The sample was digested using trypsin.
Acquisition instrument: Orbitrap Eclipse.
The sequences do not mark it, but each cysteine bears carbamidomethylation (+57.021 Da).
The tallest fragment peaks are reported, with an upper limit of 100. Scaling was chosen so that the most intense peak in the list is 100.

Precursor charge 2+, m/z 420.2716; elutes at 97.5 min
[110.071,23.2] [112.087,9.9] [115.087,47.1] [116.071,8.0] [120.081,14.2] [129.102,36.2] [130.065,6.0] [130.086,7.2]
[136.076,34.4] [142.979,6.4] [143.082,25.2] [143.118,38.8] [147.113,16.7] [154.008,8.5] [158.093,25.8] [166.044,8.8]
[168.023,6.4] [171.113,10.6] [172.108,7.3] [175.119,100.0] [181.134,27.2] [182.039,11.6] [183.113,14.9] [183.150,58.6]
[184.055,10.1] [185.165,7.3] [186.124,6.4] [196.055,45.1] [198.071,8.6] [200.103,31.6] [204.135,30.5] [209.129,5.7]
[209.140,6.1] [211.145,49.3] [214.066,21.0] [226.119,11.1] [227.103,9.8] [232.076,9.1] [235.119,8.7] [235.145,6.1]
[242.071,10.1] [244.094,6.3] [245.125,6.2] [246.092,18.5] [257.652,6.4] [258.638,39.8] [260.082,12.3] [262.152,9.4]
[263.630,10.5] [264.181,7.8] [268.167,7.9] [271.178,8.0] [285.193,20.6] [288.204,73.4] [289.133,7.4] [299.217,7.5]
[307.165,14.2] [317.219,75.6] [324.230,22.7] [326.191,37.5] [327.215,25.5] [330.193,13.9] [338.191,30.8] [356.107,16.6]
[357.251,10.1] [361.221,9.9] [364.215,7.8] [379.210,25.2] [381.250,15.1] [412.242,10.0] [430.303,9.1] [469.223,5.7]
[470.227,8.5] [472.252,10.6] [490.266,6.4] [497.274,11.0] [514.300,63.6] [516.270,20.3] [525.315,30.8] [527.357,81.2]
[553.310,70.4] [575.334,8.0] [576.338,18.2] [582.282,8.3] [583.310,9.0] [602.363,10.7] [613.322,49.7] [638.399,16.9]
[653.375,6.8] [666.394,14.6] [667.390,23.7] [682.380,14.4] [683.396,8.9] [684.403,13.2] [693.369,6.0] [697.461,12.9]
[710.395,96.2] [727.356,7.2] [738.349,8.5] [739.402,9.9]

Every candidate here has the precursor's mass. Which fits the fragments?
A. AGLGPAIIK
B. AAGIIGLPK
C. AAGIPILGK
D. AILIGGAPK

Selected: C, AAGIPILGK. Looking at matched b and y ions, we get 1 for A, 7 for B, 9 for C and 1 for D.

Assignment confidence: 99%
Assigned peaks:
ion	m/z
a2	115.087
y1-H2O	129.102
y1-NH3	130.086
b2	143.082
y1	147.113
a3	172.108
y2-H2O	186.124
b3	200.103
y2	204.135
y5²⁺	264.181
y3	317.219
y4	430.303
y5	527.357
y7	697.461